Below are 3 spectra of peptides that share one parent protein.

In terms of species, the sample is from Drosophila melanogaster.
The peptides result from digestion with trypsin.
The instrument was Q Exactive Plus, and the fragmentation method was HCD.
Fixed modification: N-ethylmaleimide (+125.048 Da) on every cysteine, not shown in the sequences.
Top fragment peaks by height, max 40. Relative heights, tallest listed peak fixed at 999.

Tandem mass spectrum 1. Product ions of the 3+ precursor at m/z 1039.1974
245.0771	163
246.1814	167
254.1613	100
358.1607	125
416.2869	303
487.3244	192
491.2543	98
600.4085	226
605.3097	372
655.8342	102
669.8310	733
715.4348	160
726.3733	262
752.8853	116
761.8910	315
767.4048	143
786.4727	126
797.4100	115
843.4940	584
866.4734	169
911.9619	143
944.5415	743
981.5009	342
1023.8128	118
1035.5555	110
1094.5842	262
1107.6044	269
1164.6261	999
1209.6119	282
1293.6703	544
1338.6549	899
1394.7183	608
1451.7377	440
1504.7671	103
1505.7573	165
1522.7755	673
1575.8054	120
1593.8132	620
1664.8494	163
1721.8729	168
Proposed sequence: RPVLADDVDLDEIAAQTEGYTGADLAGLVK (very strong)
Peak identities: 245.0771 int(DE); 246.1814 y2; 254.1613 b2; 358.1607 int(LDE); 416.2869 y4; 487.3244 y5; 491.2543 b9^2; 600.4085 y6; 605.3097 b11^2; 669.8310 b12^2; 715.4348 y7; 726.3733 b13^2; 752.8853 b14-H2O^2; 761.8910 b14^2; 767.4048 b7; 786.4727 y8; 797.4100 b15^2; 843.4940 y9; 866.4734 b8; 911.9619 b17^2; 944.5415 y10; 981.5009 b9; 1094.5842 b10; 1107.6044 y11; 1164.6261 y12; 1209.6119 b11; 1293.6703 y13; 1338.6549 b12; 1394.7183 y14; 1451.7377 b13; 1504.7671 b14-H2O; 1505.7573 b14-NH3; 1522.7755 b14; 1575.8054 b15-H2O; 1593.8132 b15; 1664.8494 y17; 1721.8729 b16

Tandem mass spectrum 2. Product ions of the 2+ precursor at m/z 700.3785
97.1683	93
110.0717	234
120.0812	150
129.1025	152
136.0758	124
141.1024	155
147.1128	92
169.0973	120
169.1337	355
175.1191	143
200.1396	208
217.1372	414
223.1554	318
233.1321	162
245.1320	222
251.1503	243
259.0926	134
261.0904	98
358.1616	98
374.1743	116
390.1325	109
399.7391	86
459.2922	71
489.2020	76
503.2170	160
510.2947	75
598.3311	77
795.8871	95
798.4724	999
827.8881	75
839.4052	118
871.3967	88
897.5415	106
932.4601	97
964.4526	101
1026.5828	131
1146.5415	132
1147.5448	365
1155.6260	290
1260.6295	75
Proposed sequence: LMEEVPEIAVAAK (very strong)
Peak identities: 129.1025 y1-H2O; 147.1128 y1; 200.1396 y2-H2O; 217.1372 a2; 245.1320 b2; 358.1616 int(EEV); 374.1743 b3; 390.1325 int(MEE); 399.7391 y8^2; 459.2922 y5; 489.2020 int(MEEV); 503.2170 b4; 510.2947 int(PEIAV); 798.4724 y8; 897.5415 y9; 1026.5828 y10; 1155.6260 y11

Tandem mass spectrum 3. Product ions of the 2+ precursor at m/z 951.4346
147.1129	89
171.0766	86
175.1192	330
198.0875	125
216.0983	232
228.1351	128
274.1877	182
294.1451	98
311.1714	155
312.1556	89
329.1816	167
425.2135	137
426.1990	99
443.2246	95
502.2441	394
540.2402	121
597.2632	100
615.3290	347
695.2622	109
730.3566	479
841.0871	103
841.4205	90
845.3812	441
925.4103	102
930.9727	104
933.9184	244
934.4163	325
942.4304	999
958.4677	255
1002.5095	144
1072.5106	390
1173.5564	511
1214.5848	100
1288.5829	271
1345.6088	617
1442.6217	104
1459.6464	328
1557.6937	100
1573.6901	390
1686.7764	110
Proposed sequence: QSLNNGDTNLDDLCVR (very strong)
Peak identities: 175.1192 y1; 198.0875 b2-H2O; 216.0983 b2; 228.1351 int(LN); 274.1877 y2; 311.1714 b3-H2O; 312.1556 b3-NH3; 329.1816 b3; 425.2135 b4-H2O; 426.1990 b4-NH3; 443.2246 b4; 502.2441 y3; 540.2402 b5-NH3; 597.2632 b6-NH3; 615.3290 y4; 730.3566 y5; 845.3812 y6; 942.4304 parent-H2O^2; 958.4677 y7; 1072.5106 y8; 1173.5564 y9; 1288.5829 y10; 1345.6088 y11; 1442.6217 y12-NH3; 1459.6464 y12; 1573.6901 y13; 1686.7764 y14

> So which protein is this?
Smallminded, isoform A (smid, Q9VS62).

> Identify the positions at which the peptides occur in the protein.
LMEEVPEIAVAAK (162-174), RPVLADDVDLDEIAAQTEGYTGADLAGLVK (850-879), QSLNNGDTNLDDLCVR (888-903).

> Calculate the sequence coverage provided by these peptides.
6% of the sequence (59 out of 944 residues).